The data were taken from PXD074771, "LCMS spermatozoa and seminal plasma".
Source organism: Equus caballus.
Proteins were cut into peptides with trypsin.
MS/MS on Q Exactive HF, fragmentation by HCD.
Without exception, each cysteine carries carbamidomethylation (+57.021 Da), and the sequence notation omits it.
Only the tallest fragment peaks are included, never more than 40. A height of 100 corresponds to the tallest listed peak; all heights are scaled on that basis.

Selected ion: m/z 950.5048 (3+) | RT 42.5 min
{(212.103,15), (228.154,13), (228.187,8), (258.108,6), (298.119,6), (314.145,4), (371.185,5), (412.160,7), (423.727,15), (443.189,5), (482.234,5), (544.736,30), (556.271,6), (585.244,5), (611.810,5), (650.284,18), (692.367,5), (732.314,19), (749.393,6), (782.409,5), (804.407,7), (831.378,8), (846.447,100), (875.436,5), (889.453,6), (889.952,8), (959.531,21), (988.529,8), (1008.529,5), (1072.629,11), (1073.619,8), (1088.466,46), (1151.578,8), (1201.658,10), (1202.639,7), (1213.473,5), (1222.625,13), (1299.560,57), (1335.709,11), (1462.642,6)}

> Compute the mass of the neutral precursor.
The value is 2848.493 Da, the product of (m/z − 1.00728) and 3.

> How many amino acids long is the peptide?
Its length is 26 residues.

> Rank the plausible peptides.
VDPNQHIALYAIGQQEIIPGPLYSGR 99%

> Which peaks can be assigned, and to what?
ion	m/z
internal-PN	212.103
internal-QE	258.108
internal-GQQ	314.145
y8(2+)	423.727
internal-GQQE	443.189
y4	482.234
b11(2+)	611.810
y6	692.367
y7	749.393
b7	804.407
y8	846.447
b8	875.436
b16(2+)	889.453
b16(2+) M+1	889.952
y9	959.531
b9	988.529
y10	1072.629
b10	1151.578
y11	1201.658
b11	1222.625
b12	1335.709

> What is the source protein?
Ig-like domain-containing protein (LOC100069277, F6T1X0), residues 73 to 98; it is shared, with other genes numbering 2.

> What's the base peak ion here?
The ion observed at m/z 846.447 is y8. It represents the last 8 residues (PGPLYSGR), charge 1+.